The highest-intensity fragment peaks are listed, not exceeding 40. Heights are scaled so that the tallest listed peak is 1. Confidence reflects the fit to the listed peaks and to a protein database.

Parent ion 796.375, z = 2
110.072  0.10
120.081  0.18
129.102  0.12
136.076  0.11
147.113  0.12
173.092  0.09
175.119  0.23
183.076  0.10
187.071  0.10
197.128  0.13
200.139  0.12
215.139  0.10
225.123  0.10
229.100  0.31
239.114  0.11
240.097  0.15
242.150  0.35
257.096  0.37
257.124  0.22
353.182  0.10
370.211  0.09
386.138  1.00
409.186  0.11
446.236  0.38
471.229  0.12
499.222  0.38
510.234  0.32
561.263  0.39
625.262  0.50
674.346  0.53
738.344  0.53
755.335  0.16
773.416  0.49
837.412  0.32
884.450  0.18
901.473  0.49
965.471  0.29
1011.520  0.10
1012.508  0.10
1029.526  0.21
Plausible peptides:
* C(+39.99)LELQQVIDTSM(+15.99)R: 75%
Measured neutral mass: 1590.735 Da
Peak annotations:
ion	m/z
y1	175.119
a2	229.100
internal LQ	242.150
b2	257.096
internal QQ	257.124
internal LQQ	370.211
b3	386.138
y3	409.186
y4-CH4SO	446.236
a4	471.229
b4	499.222
y4	510.234
y5-CH4SO	561.263
y5	625.262
y6-CH4SO	674.346
y6	738.344
b6	755.335
y7-CH4SO	773.416
y7	837.412
y8-CH4SO	901.473
y8	965.471
y9-CH4SO	1029.526

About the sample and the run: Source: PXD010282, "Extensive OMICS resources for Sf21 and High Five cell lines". The study's record names Spodoptera frugiperda and Trichoplusia ni. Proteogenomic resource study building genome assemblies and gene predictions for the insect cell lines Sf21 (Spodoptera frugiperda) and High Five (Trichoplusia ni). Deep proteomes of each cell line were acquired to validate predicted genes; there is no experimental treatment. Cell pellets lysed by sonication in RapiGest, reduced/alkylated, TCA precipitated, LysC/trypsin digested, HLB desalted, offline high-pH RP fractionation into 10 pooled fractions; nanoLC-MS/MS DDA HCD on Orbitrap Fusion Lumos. The sample: strain: Sf21; material: cells; extract: tryptic peptides, high pH reversed-phase prefractionated; method: MaxQuant Andromeda peak list, HCD FTMS. Digestion was done with trypsin. Fragment peaks have been charge-reduced to 1+ wherever their charge could be determined.